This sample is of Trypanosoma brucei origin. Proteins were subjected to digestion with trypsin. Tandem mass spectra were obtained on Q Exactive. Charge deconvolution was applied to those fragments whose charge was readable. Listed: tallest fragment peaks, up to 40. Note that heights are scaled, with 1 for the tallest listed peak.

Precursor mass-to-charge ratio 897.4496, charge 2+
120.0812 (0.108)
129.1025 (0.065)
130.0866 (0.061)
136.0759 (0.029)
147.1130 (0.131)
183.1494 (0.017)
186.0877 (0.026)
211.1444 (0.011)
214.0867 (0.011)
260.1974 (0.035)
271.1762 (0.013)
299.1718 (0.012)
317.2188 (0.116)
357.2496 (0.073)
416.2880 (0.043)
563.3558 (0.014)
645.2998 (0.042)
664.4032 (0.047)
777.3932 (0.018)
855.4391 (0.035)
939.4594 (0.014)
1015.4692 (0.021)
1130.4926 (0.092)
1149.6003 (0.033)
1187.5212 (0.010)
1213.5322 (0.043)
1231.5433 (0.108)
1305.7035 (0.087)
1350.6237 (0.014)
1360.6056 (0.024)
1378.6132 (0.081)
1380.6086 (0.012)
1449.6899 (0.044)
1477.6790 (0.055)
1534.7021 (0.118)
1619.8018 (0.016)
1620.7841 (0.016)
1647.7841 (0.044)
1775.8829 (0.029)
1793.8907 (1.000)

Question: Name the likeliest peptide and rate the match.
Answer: (-17.03)-QVYDRPLC(+57.02)DTFVGIK
Confidence in the match: high

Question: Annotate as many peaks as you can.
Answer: 120.08 immonium F, 129.10 y1-H2O+, 130.09 y1-NH3+, 136.08 immonium Y, 147.11 y1+, 183.15 int(PL-CO), 211.14 int(PL), 260.20 y2+, 317.22 y3+, 416.29 y4+, 563.36 y5+, 645.30 b5+, 664.40 y6+, 855.44 b7+, 939.46 y8+, 1015.47 b8+, 1130.49 b9+, 1149.60 y10+, 1213.53 b10-H2O+, 1231.54 b10+, 1305.70 y11+, 1350.62 a11+, 1360.61 b11-H2O+, 1378.61 b11+, 1449.69 a12+, 1477.68 b12+, 1534.70 b13+, 1619.80 a14+, 1647.78 b14+, 1793.89 p+

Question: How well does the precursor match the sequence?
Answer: With a calculated m/z of 897.4482, the error comes to +1.6 ppm.

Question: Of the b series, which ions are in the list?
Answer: b5, b7, b8, b9, b10, b11, b12, b13 and b14.